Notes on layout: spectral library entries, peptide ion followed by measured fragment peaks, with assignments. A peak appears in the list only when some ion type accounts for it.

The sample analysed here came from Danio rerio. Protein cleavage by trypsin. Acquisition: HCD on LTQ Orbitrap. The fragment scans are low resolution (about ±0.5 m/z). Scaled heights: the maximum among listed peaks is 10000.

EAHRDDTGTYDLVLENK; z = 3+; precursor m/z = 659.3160
129.07: 3690 <y1-H2O>
136.04: 6740 <imm(Y)>
147.09: 1646 <y1>
173.15: 1405 <a2>
201.15: 1556 <b2>
244.19: 1738 <y2-NH3>
261.17: 3601 <y2>
338.21: 1155 <b3>
362.84: 1799 <b6^2>
372.23: 1137 <y3-H2O>
390.17: 3410 <y3>
492.48: 3102 <b9^2>
503.26: 4479 <y4>
504.33: 1622 <y4 M+1>
602.32: 4703 <y5>
631.46: 10000 <b11^2>
706.36: 1008 <b6-H2O>
715.36: 3538 <y6>
716.39: 1727 <y6 M+1>
820.21: 1200 <y14^2>
830.52: 4286 <y7>
831.46: 2342 <y7 M+1>
882.38: 1550 <b8>
966.34: 1847 <b9-NH3>
983.40: 1603 <b9>
993.55: 1792 <y8>
1151.50: 601 <y10>
1244.49: 1334 <b11-NH3>
1261.42: 798 <b11>
Posterior probability: 99%

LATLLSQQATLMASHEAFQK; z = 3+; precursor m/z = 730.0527
157.11: 2996 <a2>
185.12: 4531 <b2>
247.12: 1924 <y4^2>
268.23: 4361 <b3-H2O>
286.23: 4349 <b3>
381.33: 1570 <b4-H2O>
399.21: 2085 <b4>
493.43: 1133 <y4>
494.35: 1441 <b5-H2O>
622.33: 1284 <y5>
667.50: 1683 <y12^2>
724.40: 2246 <precursor-H2O^3>
839.16: 10000 <y15^2>
895.78: 7155 <y16^2>
917.36: 2632 <y8>
918.34: 1868 <y8 M+1>
1002.97: 4293 <y18^2>
1048.46: 2435 <y9>
1161.49: 1338 <y10>
1262.51: 2138 <y11>
1263.57: 2067 <y11 M+1>
1333.65: 1545 <y12>
Posterior probability: 99%